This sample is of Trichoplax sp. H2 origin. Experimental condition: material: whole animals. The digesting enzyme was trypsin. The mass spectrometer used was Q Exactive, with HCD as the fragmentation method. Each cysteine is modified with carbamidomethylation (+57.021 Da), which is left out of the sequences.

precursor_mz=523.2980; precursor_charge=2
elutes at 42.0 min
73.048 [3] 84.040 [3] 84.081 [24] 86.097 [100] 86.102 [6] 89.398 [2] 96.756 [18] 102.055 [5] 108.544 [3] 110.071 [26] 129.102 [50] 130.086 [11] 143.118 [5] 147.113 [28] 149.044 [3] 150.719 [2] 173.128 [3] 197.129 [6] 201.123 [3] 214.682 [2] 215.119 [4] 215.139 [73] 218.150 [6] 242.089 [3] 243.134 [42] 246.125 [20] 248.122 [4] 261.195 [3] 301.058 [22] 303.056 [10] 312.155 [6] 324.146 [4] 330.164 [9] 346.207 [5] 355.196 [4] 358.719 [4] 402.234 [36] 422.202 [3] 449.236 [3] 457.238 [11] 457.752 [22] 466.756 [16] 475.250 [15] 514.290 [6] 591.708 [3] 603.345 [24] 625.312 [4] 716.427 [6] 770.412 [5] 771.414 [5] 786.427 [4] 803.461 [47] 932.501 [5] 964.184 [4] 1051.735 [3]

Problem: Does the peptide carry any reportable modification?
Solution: No, there is none to report.

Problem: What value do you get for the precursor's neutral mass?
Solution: 1044.581 Da, where the mass equals 2 times (m/z − 1.00728).

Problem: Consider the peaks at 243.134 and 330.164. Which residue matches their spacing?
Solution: Observed 87.030, residue mass 87.032, matched to serine (S).

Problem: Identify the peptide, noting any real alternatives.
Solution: LESLKEQAK
P(correct): 99%

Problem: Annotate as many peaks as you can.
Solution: 86.097 immonium L/I, 215.139 a2, 129.102 y1-H2O, 803.461 y7, 243.134 b2, 402.234 y7(2+), 147.113 y1, 603.345 y5, 84.081 immonium K-NH3, 457.752 y8-H2O(2+), 466.756 y8(2+), 475.250 y4, 457.238 y4-H2O, 130.086 y1-NH3, 330.164 b3, 716.427 y6, 312.155 b3-H2O, 514.290 parent-H2O(2+), 218.150 y2, 102.055 immonium E, 346.207 y3, 932.501 y8, 786.427 y7-NH3, 358.719 y6(2+), 201.123 y2-NH3